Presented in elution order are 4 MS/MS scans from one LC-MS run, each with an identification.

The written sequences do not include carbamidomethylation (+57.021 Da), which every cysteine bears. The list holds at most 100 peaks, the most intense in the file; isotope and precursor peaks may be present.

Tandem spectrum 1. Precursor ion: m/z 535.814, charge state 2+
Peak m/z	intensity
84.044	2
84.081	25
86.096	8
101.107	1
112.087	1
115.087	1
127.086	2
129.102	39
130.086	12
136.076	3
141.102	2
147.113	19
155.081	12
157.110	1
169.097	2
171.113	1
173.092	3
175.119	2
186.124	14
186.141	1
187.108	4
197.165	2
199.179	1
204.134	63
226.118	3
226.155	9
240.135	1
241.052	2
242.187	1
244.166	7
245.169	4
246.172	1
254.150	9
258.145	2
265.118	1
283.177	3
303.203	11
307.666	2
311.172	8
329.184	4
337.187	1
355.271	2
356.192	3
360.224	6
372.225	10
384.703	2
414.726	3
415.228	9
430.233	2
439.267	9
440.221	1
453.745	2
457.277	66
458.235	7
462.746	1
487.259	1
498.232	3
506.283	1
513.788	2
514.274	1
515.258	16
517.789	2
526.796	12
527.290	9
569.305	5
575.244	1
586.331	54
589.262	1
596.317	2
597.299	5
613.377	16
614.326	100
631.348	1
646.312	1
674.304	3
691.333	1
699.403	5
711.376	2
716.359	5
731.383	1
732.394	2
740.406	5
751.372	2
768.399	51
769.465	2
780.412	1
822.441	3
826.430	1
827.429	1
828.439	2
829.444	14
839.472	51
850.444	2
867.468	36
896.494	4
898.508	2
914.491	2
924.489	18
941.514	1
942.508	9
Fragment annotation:
- y1-H2O, 129.102
- immonium K-NH3, 84.081
- y1, 147.113
- y8, 829.444
- y1-NH3, 130.086
- y3, 372.225
- y8++, 415.228
- immonium L/I, 86.096
- b7, 699.403
- y7, 716.359
- y2-NH3, 258.145
- immonium Q-NH3, 84.044
- b3, 355.271
- b2, 242.187
- a1, 101.107
- y4, 487.259
First choice: KLIGATDPQK (90%)
Order not shown by the fragments: K1-L2, G4-T6, P8-Q9
Apparently also in the isolation window: RATEGVPGVGK, 2+, precursor 535.80. Ions: y2 204.134, y3 303.203, y4 360.224, y5 457.277, b4 458.235, b5 515.258, b6 614.326, b7 711.376, b8 768.399, b9 867.468, y10 914.491, b10 924.489

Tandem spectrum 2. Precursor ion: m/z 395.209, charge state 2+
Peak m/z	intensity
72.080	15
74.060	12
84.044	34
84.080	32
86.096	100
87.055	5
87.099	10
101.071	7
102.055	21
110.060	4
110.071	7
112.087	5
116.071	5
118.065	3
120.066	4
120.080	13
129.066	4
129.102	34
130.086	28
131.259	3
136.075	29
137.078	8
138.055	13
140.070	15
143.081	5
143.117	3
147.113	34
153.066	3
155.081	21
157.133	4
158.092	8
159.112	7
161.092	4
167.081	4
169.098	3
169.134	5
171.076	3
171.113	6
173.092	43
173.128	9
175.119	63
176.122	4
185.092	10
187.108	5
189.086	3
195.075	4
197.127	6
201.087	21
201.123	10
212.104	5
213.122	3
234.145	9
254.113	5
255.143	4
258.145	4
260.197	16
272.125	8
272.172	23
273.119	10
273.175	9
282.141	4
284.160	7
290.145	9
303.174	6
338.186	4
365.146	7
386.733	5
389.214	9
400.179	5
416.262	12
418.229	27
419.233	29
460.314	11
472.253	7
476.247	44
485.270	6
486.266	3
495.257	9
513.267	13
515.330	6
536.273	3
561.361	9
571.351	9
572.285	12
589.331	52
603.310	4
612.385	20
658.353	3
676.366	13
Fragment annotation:
- immonium L/I, 86.096
- y1, 175.119
- y5, 589.331
- y4, 476.247
- a2, 173.092
- immonium E-H2O, 84.044
- immonium E, 102.055
- b2, 201.087
- immonium V, 72.080
- y2-NH3, 273.119
- immonium L/I 13C, 87.099
- y2, 290.145
- y3, 389.214
- y1-NH3, 158.092
- immonium R-NH3, 112.087
- y1 13C, 176.122
First choice: AELSVDR (98%)
Order not shown by the fragments: A1-E2

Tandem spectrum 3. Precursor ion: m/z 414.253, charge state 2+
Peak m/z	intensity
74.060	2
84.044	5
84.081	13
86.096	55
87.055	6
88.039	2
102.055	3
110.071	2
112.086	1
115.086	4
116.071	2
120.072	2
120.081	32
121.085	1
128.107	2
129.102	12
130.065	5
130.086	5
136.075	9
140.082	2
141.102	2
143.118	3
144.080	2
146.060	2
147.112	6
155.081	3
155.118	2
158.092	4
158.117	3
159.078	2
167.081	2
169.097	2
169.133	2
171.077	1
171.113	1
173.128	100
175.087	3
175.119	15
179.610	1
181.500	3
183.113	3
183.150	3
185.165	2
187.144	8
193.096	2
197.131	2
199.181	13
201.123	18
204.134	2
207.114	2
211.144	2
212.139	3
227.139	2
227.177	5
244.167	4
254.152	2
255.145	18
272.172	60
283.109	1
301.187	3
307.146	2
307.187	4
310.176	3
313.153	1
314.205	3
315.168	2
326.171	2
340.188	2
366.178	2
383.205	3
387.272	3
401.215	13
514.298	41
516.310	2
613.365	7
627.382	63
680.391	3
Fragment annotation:
- a2, 173.128
- y5, 627.382
- y2, 272.172
- immonium L/I, 86.096
- y4, 514.298
- y2-NH3, 255.145
- b2, 201.123
- y1, 175.119
- internal LL-CO, 199.181
- y3, 401.215
- internal LL, 227.177
- immonium E-H2O, 84.044
- y1-NH3, 158.092
- y3-H2O, 383.205
- b3, 314.205
- immonium E, 102.055
- b2-H2O, 183.113
- internal LEP, 340.188
- immonium R-NH3, 112.086
First choice: SLLLEPR (99%)
Order not shown by the fragments: S1-L2

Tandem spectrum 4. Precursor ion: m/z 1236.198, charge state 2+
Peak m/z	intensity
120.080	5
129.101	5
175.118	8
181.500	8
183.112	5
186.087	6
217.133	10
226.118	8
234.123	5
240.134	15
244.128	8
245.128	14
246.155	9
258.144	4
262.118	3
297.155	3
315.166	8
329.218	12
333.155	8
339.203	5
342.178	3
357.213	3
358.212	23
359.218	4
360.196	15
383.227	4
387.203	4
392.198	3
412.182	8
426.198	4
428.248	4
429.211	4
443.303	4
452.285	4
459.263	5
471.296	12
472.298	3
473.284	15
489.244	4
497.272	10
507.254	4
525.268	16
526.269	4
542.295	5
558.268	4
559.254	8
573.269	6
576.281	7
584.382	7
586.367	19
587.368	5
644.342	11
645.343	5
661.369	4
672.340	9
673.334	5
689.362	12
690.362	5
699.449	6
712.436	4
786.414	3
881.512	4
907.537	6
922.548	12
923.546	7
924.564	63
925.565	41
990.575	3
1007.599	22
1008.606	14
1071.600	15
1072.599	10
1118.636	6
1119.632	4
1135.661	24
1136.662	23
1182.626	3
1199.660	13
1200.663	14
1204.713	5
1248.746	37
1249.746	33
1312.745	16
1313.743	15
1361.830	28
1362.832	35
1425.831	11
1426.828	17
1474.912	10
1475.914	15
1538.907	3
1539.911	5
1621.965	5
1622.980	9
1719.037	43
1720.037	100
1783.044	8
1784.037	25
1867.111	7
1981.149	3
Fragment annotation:
- y8, 924.564
- y15-CH4SO, 1719.037
- y8 13C, 925.565
- y11-CH4SO, 1248.746
- y12-CH4SO 13C, 1362.832
- y11-CH4SO 13C, 1249.746
- y12-CH4SO, 1361.830
- y10-CH4SO, 1135.661
- internal PFL, 358.212
- y10-CH4SO 13C, 1136.662
- y9-CH4SO, 1007.599
- y5, 586.367
- y12 13C, 1426.828
- b6-NH3, 525.268
- y11, 1312.745
- y9, 1071.600
- b3-H2O, 240.134
- y13-CH4SO 13C, 1475.914
- y3, 360.196
- y11 13C, 1313.743
- y4, 473.284
- y9-CH4SO 13C, 1008.606
- y10 13C, 1200.663
- y10, 1199.660
- a4, 329.218
- internal PFLL, 471.296
- b7, 689.362
- y12, 1425.831
- y13-CH4SO, 1474.912
- y9 13C, 1072.599
- y2, 246.155
- b7-NH3, 672.340
- internal SGV-H2O, 226.118
- y15, 1783.044
- y1, 175.118
- internal ANF, 333.155
- internal SGVA, 315.166
- internal SGV, 244.128
- internal PFLLL, 584.382
- y6, 699.449
- y8-NH3, 907.537
- b6, 542.295
- b7 13C, 690.362
- y13 13C, 1539.911
- immonium F, 120.080
- y5 13C, 587.368
- b2-H2O, 183.112
- b4-H2O, 339.203
- internal PFL 13C, 359.218
- b6-NH3 13C, 526.269
- internal PQIL, 452.285
- internal PFLLLQ, 712.436
- b3, 258.144
- b5, 428.248
- a7, 661.369
- b4, 357.213
- internal GVAN, 342.178
- b8, 786.414
- y13, 1538.907
- internal PFLL 13C, 472.298
- internal FPF, 392.198
- y10-NH3, 1182.626
First choice: LSGVANFPFLLLQM(ox)PQILLNAR (99%)
Order not shown by the fragments: L1-G3, P15-Q16

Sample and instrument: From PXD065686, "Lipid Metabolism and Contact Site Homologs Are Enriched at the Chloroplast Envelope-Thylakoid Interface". The sample material stems from Lathyrus oleraceus. Experimental condition: material: chloroplast membrane fraction; extract: sucrose gradient membrane fraction, in-gel tryptic digest. Enzymatic digestion was performed using trypsin. Instrument of acquisition: Orbitrap Eclipse.